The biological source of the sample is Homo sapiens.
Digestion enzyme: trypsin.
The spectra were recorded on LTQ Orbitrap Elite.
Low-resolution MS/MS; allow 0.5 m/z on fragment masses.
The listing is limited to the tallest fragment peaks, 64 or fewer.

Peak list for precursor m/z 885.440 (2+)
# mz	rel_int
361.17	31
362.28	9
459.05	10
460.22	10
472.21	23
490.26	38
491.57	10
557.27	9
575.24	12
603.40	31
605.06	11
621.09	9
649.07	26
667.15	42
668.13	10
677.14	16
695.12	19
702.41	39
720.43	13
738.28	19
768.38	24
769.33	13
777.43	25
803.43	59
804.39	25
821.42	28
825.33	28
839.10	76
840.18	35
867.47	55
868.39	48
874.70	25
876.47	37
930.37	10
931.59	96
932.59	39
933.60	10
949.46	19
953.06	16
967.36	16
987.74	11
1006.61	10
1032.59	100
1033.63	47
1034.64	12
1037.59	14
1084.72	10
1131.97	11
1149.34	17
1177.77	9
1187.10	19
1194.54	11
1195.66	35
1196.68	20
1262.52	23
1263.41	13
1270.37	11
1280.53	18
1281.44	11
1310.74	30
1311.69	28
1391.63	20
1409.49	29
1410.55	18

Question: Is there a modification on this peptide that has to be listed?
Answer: Yes. To report: a SILAC label on K17.

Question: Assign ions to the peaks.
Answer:
m/z 361.17: y3 +PLK[Label:2H(4)]
m/z 490.26: y4 +E
m/z 603.40: y5 +I
m/z 702.41: y6 +V
m/z 803.43: y7 +T
m/z 874.70: y8 +A
m/z 931.59: y9 +G
m/z 1032.59: y10 +T
m/z 1195.66: y11 +Y
m/z 1310.74: y12 +D
m/z 777.43: y15^2+ +GGE
m/z 460.22: b5
m/z 575.24: b6 +D
m/z 738.28: b7 +Y
m/z 839.10: b8 +T
m/z 967.36: b10 +GA
m/z 1280.53: b13 +TVI
m/z 1409.49: b14 +E
m/z 472.21: y4-H2O
m/z 557.27: b6-H2O
m/z 1149.34: b12-H2O
m/z 1262.52: b13-H2O
m/z 1391.63: b14-H2O
m/z 720.43: y13^2+ or b7-H2O
m/z 876.47: precursor-H2O^2+
m/z 362.28: y3 13C
m/z 804.39: y7 13C
m/z 840.18: b8 13C
m/z 932.59: y9 13C
m/z 1033.63: y10 13C
m/z 1196.68: y11 13C
m/z 1263.41: b13-H2O 13C
m/z 1281.44: b13 13C
m/z 1311.69: y12 13C
m/z 1410.55: b14 13C

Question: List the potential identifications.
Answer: {"SEGGEDYTGATVIEPLK[Label:2H(4)]": "99%"}

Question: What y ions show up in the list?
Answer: y3, y4, y5, y6, y7, y8, y9, y10, y11, y12 and y15.